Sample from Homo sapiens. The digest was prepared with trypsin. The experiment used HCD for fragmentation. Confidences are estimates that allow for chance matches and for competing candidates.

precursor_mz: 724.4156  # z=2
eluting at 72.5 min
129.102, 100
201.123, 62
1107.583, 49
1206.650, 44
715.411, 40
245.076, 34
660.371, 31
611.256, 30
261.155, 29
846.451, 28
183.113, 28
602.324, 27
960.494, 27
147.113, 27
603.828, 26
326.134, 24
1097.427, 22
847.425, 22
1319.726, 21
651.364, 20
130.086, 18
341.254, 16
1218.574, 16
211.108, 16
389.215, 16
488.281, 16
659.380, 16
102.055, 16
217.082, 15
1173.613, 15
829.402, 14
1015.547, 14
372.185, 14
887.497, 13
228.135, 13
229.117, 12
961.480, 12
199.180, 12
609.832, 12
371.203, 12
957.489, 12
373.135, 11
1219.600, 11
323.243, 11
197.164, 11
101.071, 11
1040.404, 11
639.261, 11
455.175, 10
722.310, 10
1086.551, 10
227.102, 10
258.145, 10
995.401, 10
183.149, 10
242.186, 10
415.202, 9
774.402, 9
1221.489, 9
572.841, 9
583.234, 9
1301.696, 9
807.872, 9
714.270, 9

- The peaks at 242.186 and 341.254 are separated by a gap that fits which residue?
  The step is 99.068; valine (V) has residue mass 99.068 and matches it.

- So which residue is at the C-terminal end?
  Lysine, symbol K.

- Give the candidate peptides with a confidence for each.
  1. KLVGYLDRNLEK (near certain)

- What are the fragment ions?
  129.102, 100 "y(1)-H2O"
201.123, 62 "none"
1107.583, 49 "y(9)"
1206.650, 44 "y(10)"
715.411, 40 "precursor-H2O++"
245.076, 34 "none"
660.371, 31 "y(11)++"
611.256, 30 "none"
261.155, 29 "none"
846.451, 28 "none"
183.113, 28 "none"
602.324, 27 "none"
960.494, 27 "none"
147.113, 27 "y(1)"
603.828, 26 "y(10)++"
326.134, 24 "none"
1097.427, 22 "none"
847.425, 22 "none"
1319.726, 21 "y(11)"
651.364, 20 "b(11)++"
130.086, 18 "y(1)-NH3"
341.254, 16 "b(3)"
1218.574, 16 "none"
211.108, 16 "none"
389.215, 16 "none"
488.281, 16 "none"
659.380, 16 "y(5)"
102.055, 16 "imm. E"
217.082, 15 "none"
1173.613, 15 "none"
829.402, 14 "none"
1015.547, 14 "none"
372.185, 14 "none"
887.497, 13 "y(7)"
228.135, 13 "none"
229.117, 12 "none"
961.480, 12 "none"
199.180, 12 "none"
609.832, 12 "none"
371.203, 12 "none"
957.489, 12 "none"
373.135, 11 "none"
1219.600, 11 "none"
323.243, 11 "b(3)-H2O"
197.164, 11 "none"
101.071, 11 "none"
1040.404, 11 "none"
639.261, 11 "none"
455.175, 10 "none"
722.310, 10 "none"
1086.551, 10 "none"
227.102, 10 "none"
258.145, 10 "y(2)-H2O"
995.401, 10 "none"
183.149, 10 "none"
242.186, 10 "b(2)"
415.202, 9 "none"
774.402, 9 "y(6)"
1221.489, 9 "none"
572.841, 9 "none"
583.234, 9 "none"
1301.696, 9 "b(11)"
807.872, 9 "none"
714.270, 9 "none"
Apparently also in the isolation window: EVDEQMLNVQNK (2+, m/z 723.85): b(2) 229.117; y(2) 261.155; y(3) 389.215; y(4) 488.281; y(5) 602.324; y(7) 846.451; y(10) 1218.574